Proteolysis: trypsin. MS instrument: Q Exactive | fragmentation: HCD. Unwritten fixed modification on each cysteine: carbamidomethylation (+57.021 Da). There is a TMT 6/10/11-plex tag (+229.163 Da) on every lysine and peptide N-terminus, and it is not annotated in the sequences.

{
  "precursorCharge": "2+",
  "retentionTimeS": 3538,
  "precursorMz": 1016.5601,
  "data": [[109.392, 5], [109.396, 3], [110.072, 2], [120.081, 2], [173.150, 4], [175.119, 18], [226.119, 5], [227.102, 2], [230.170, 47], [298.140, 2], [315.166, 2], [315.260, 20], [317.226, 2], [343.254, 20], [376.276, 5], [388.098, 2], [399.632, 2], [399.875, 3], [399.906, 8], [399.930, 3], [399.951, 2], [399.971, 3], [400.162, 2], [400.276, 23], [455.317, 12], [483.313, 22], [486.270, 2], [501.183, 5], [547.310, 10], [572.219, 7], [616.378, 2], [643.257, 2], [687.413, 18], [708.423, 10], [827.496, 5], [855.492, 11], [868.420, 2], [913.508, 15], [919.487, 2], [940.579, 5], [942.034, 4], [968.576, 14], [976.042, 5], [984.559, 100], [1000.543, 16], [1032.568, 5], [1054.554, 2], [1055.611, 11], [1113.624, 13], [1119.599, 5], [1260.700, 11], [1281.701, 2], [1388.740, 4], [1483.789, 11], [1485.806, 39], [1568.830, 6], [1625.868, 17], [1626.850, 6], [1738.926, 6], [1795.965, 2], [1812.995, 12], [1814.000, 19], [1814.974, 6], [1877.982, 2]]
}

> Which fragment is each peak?
175.12 y(1) +R, 616.38 y(5), 687.41 y(6) +A, 913.51 y(8) +PE, 1000.54 y(9) +S, 1113.62 y(10) +L, 1260.70 y(11) +F, 1388.74 y(12) +Q, 1485.81 y(13) +P, 343.25 b(1) +L, 400.28 b(2) +G, 547.31 b(3) +M(ox), 919.49 b(6) +PQF, 1032.57 b(7) +L, 1119.60 b(8) +S, 1568.83 y(14)-CH4SO, 1625.87 y(15)-CH4SO, 483.31 b(3)-CH4SO, 708.42 b(5)-CH4SO, 855.49 b(6)-CH4SO, 968.58 b(7)-CH4SO, 1055.61 b(8)-CH4SO, 1281.70 b(10)-CH4SO, 315.26 a(1), 984.56 parent-CH4SO 2+, 298.14 internal PEA, 486.27 internal PQFL, 120.08 immonium F, 230.17 tag ion

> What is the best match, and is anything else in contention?
LGM(ox)PQFLSPEAQSLLR [99%]

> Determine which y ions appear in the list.
y1, y5, y6, y8, y9, y10, y11, y12 and y13.

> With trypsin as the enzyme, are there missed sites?
Zero missed sites.